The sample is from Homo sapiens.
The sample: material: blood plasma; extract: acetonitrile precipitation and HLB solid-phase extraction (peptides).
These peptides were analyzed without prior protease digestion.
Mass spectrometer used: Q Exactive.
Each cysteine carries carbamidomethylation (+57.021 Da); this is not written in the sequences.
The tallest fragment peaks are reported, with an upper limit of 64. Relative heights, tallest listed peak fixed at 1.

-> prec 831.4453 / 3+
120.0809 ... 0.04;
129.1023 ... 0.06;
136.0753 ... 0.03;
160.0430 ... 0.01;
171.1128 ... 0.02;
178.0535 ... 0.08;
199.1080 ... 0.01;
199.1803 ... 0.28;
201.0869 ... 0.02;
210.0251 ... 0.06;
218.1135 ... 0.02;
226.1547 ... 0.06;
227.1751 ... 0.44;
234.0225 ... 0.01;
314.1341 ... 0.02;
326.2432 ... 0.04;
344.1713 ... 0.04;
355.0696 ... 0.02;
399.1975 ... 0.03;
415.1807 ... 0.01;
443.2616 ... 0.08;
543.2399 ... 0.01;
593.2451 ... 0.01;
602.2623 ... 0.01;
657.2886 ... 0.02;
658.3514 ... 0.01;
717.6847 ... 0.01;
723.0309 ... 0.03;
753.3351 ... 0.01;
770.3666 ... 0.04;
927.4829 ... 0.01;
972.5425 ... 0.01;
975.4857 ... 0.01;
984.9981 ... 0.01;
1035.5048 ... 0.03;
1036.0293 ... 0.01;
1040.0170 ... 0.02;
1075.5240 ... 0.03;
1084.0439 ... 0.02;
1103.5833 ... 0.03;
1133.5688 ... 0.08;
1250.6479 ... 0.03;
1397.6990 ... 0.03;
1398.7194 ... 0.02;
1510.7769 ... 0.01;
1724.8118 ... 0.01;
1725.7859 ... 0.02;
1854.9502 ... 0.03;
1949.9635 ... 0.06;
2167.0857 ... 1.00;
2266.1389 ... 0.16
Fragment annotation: 218.11 is y2, 443.26 is y4, 658.35 is y6, 972.54 is y9, 1103.58 is y10, 1250.65 is y11, 1397.70 is y12, 927.48 is y16^2+, 985.00 is y17^2+, 1035.50 is y18^2+, 2167.09 is y19, 1084.04 is y19^2+, 723.03 is y19^3+, 2266.14 is y20, 1133.57 is y20^2+, 227.18 is b2, 326.24 is b3, 201.09 is y2-NH3, 1075.52 is y19-NH3^2+, 199.18 is a2, 171.11 is internal PT-CO, 199.11 is internal PT, 226.15 is internal PK, 314.13 is internal PTD, 415.18 is internal PTDT, 543.24 is internal PTDTQ, 120.08 is immonium F
Ranking:
1. IIVPTDTQNIFFMSKVTNPKQA | 99%
Calculated monoisotopic mass: 2491.3145 Da | Bond coverage: 12 of 21 | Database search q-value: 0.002 | Protein match: Alpha-1-antichymotrypsin (SERPINA3, P01011)